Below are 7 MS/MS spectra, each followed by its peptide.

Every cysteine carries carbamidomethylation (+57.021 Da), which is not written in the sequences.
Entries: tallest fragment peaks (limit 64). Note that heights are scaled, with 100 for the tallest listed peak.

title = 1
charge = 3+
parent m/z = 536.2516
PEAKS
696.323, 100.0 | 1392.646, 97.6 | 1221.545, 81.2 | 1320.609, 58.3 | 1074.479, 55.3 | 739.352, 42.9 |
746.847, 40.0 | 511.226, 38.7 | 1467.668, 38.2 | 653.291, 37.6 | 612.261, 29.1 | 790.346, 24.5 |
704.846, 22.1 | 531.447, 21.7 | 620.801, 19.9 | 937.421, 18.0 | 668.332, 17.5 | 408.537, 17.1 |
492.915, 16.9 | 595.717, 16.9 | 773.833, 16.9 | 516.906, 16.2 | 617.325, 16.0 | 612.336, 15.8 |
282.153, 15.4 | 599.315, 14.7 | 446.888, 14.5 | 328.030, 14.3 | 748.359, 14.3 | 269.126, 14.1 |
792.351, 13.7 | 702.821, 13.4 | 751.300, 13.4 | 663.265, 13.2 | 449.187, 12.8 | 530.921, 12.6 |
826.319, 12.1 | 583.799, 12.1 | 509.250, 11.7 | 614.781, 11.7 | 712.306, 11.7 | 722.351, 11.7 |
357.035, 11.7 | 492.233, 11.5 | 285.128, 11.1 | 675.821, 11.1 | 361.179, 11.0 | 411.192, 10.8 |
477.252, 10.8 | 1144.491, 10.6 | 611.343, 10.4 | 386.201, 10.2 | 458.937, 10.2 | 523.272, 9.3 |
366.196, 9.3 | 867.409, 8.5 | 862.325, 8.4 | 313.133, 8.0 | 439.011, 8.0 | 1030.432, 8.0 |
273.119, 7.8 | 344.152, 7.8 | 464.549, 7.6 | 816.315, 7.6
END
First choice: NTAVFHFHYEADR (confidence 99%)
Explained intensity: 37%
Protein: 1-phosphatidylinositol 4,5-bisphosphate phosphodiesterase epsilon-1 (Plce1, Q8K4S1)
Observed mass: 1605.733 Da
Fragment assignments:
- y3, 361.179
- y5, 653.291
- y6, 790.346
- y7, 937.421
- y8, 1074.479
- y9, 1221.545
- y10, 1320.609
- y11²⁺, 696.323
- y12²⁺, 746.847
- b4, 386.201
- y2-NH3, 273.119
- y3-NH3, 344.152
- b3-H2O, 269.126
- b10-H2O²⁺, 614.781

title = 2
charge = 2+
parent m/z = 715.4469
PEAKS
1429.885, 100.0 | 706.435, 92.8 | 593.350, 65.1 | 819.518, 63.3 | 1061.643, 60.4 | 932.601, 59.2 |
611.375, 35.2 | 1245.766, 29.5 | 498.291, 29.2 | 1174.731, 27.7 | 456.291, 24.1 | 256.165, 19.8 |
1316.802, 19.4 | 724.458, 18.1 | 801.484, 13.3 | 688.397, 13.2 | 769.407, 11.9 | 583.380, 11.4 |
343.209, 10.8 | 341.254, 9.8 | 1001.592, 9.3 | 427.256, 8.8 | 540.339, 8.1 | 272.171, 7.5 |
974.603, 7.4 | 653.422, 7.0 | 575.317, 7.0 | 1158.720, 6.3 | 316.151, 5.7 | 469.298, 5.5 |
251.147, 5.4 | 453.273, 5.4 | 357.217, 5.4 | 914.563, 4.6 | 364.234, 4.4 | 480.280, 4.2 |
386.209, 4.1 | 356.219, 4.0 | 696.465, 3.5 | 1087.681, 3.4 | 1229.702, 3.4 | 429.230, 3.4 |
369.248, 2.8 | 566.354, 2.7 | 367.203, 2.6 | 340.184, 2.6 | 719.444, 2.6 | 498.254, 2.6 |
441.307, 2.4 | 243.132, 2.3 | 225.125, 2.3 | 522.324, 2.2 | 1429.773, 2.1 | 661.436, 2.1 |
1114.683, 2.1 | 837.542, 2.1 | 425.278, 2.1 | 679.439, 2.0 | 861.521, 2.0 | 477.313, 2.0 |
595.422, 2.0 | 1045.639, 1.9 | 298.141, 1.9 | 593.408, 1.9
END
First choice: LAALELILHLAPR (confidence 99%)
Explained intensity: 84%
Protein: Phosphoinositide 3-kinase regulatory subunit 4 (Pik3r4, Q8VD65)
Observed mass: 1428.879 Da
Fragment assignments:
- y2, 272.171
- y3, 343.209
- y4, 456.291
- y5, 593.350
- y6, 706.435
- y7, 819.518
- y8, 932.601
- y9, 1061.643
- y10, 1174.731
- y11, 1245.766
- y12, 1316.802
- b3, 256.165
- b4, 369.248
- b5, 498.291
- b6, 611.375
- b7, 724.458
- b8, 837.542
- b9, 974.603
- b10, 1087.681
- b11, 1158.720
- y9-H2O²⁺, 522.324
- b5-H2O, 480.280
- a4, 341.254
- a6, 583.380
- a7, 696.465
- p, 1429.885
- internal LE, 243.132
- internal LH, 251.147
- internal LEL, 356.219
- internal ILH, 364.234
- internal ALEL, 427.256
- internal LELI, 469.298
- internal LILH, 477.313

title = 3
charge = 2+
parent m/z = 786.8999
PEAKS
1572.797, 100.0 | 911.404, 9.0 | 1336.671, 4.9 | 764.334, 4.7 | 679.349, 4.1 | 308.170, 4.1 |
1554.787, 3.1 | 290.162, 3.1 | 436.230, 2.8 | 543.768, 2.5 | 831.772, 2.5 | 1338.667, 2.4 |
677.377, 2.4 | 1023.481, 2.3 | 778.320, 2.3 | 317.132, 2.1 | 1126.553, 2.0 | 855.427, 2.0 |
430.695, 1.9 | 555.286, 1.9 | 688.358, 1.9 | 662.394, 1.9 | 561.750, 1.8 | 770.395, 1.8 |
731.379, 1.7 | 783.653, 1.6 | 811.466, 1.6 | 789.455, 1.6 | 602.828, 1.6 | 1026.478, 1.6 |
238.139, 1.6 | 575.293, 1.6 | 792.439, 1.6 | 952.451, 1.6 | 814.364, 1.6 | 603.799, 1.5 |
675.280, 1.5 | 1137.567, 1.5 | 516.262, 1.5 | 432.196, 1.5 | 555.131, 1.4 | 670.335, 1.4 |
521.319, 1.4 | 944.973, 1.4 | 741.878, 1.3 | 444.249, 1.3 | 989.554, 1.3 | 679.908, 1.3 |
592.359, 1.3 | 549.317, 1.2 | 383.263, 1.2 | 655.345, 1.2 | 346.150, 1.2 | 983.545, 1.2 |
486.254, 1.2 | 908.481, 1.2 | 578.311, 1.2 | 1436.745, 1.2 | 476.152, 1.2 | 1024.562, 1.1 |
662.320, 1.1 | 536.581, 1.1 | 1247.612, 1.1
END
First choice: HVAQLLFSSGTCPR (confidence 99%)
Explained intensity: 63%
Protein: tRNA pseudouridine synthase Pus10 (Pus10, Q9D3U0)
Observed mass: 1571.785 Da
Fragment assignments:
- y3, 432.196
- y7, 764.334
- y8, 911.404
- y10, 1137.567
- y12, 1336.671
- b3, 308.170
- b4, 436.230
- b5, 549.317
- b6, 662.394
- b9, 983.545
- y11-H2O, 1247.612
- b3-H2O, 290.162
- b7-NH3, 792.439
- a5, 521.319
- p, 1572.797

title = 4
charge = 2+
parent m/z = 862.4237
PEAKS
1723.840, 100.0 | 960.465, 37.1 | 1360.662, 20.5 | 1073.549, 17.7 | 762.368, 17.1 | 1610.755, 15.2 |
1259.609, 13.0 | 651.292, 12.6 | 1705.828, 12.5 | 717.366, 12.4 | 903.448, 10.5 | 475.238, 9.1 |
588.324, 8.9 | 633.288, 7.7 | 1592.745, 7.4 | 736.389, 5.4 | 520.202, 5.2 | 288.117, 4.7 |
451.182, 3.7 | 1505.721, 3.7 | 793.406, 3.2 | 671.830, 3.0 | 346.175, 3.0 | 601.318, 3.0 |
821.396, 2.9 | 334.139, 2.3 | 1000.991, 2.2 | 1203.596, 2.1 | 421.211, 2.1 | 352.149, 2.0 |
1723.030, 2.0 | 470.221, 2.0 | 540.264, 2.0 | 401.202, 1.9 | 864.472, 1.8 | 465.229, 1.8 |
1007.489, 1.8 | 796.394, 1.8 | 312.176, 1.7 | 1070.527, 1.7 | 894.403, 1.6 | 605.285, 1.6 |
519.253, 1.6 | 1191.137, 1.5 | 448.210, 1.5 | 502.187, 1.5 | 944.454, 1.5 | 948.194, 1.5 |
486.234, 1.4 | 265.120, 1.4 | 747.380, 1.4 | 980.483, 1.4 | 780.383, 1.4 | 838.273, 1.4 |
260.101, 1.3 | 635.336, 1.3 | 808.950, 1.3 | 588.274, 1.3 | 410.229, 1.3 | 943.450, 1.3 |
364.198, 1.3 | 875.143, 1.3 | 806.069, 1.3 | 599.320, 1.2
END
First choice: ISYTGELGWELYHR (confidence 99%)
Explained intensity: 82%
Protein: Dimethylglycine dehydrogenase, mitochondrial (Dmgdh, Q9DBT9)
Observed mass: 1722.833 Da
Fragment assignments:
- y2, 312.176
- y3, 475.238
- y4, 588.324
- y5, 717.366
- y6, 903.448
- y7, 960.465
- y8, 1073.549
- y10, 1259.609
- y11, 1360.662
- y12²⁺, 762.368
- y13, 1610.755
- b4, 465.229
- b6, 651.292
- b8, 821.396
- b9, 1007.489
- y7-NH3, 943.450
- y11-H2O²⁺, 671.830
- y12-H2O, 1505.721
- y13-H2O, 1592.745
- b3-H2O, 346.175
- b6-H2O, 633.288
- a8, 793.406
- p, 1723.840
- internal YT, 265.120
- internal TGE, 288.117
- internal SYT-H2O, 334.139
- internal SYT, 352.149
- internal TGEL, 401.202
- internal YTGE, 451.182
- internal ELGW, 486.234
- y7-NH3 isotope, 944.454

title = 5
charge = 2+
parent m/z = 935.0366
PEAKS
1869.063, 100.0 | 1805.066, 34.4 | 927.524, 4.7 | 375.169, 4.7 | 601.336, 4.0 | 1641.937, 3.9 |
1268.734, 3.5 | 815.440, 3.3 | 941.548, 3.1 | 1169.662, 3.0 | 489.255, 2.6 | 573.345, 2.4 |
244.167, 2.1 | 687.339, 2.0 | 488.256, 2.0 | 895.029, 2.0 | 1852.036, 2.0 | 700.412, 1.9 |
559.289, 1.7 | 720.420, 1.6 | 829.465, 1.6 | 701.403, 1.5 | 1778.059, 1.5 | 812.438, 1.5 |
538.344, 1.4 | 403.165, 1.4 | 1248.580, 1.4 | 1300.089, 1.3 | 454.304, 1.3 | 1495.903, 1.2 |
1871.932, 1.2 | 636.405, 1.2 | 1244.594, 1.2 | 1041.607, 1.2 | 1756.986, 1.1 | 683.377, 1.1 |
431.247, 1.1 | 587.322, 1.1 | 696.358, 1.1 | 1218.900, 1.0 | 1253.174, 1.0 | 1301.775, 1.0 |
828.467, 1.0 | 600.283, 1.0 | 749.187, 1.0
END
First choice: LNM[Oxidation]ILVQILKQEWPK (confidence 99%)
Explained intensity: 67%
Protein: Exportin-1 (Xpo1, Q6P5F9)
Observed mass: 1868.059 Da
Fragment assignments:
- y2, 244.167
- y4, 559.289
- y5, 687.339
- y6, 815.440
- y8, 1041.607
- y9, 1169.662
- y10, 1268.734
- y13, 1641.937
- b3, 375.169
- b4, 488.256
- b5, 601.336
- b6, 700.412
- b7, 828.467
- b8, 941.548
- b12²⁺, 720.420
- b6-CH4SO, 636.405
- b6-NH3, 683.377
- a5, 573.345
- p, 1869.063

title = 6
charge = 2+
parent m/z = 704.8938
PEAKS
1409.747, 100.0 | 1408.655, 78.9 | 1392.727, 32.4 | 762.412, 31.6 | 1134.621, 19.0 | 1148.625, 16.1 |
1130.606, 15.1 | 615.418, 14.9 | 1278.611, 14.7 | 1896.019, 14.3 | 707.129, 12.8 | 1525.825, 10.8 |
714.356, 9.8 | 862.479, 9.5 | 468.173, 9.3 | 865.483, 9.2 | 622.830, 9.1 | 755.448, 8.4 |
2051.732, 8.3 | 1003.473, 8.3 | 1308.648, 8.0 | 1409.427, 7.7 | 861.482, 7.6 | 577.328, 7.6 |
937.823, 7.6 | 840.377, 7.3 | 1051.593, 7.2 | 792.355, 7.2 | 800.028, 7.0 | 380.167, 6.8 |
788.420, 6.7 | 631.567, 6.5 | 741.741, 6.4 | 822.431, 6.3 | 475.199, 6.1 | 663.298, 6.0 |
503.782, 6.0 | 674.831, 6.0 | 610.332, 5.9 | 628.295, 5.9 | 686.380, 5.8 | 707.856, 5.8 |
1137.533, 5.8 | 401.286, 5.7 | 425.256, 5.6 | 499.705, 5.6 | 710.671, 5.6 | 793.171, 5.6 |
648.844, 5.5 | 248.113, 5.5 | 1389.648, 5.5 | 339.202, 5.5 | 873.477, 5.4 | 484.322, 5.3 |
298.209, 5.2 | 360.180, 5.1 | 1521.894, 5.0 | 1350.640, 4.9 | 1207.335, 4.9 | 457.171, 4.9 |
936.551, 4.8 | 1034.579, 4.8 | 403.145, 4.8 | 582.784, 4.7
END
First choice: FLSLSVGQTTLSR (confidence 90%)
Explained intensity: 12%
Protein: Mini-chromosome maintenance complex-binding protein (Mcmbp, Q8R3C0)
Observed mass: 1407.773 Da
Fragment assignments:
- y5, 577.328
- y7, 762.412
- y8, 861.482
- y11, 1148.625
- b7-H2O, 686.380
- b11-NH3, 1130.606

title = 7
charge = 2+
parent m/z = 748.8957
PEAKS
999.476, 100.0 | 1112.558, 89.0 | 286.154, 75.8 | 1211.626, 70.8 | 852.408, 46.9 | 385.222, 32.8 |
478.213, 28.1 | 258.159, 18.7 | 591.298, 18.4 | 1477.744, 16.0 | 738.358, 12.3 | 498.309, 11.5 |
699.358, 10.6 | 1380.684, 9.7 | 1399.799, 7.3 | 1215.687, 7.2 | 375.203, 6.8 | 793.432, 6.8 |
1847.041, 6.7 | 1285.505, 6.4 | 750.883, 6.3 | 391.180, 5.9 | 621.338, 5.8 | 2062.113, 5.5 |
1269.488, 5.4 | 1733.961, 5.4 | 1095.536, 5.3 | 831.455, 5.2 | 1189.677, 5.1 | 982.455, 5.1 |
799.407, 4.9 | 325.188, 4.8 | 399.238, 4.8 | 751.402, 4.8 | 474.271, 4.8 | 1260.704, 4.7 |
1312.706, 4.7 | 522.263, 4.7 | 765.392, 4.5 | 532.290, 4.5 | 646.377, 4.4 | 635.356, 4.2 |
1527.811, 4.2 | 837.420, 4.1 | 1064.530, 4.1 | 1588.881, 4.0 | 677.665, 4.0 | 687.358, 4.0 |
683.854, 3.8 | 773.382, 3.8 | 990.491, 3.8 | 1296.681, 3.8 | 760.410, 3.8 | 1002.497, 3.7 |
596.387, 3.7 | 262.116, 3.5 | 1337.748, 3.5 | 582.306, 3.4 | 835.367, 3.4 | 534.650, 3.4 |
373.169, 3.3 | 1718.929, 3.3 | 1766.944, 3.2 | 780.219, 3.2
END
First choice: VWVIFNFLSEDK (confidence 99%)
Explained intensity: 73%
Protein: Switch-associated protein 70 (Swap70, Q6A028)
Observed mass: 1495.777 Da
Fragment assignments:
- y3, 391.180
- y4, 478.213
- y5, 591.298
- y6, 738.358
- y7, 852.408
- y8, 999.476
- y9, 1112.558
- y10, 1211.626
- y11²⁺, 699.358
- b2, 286.154
- b3, 385.222
- b4, 498.309
- y3-H2O, 373.169
- y8-NH3, 982.455
- y9-NH3, 1095.536
- y11-NH3, 1380.684
- a2, 258.159
- internal FN, 262.116
- internal IFN, 375.203
- internal WVI, 399.238
- internal VIFN, 474.271

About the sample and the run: Biological source: Mus musculus. Digested with trypsin. The instrument in this experiment was timsTOF Pro. These are deconvoluted peaks, so an ion of higher charge, the precursor included, can appear at its 1+ m/z.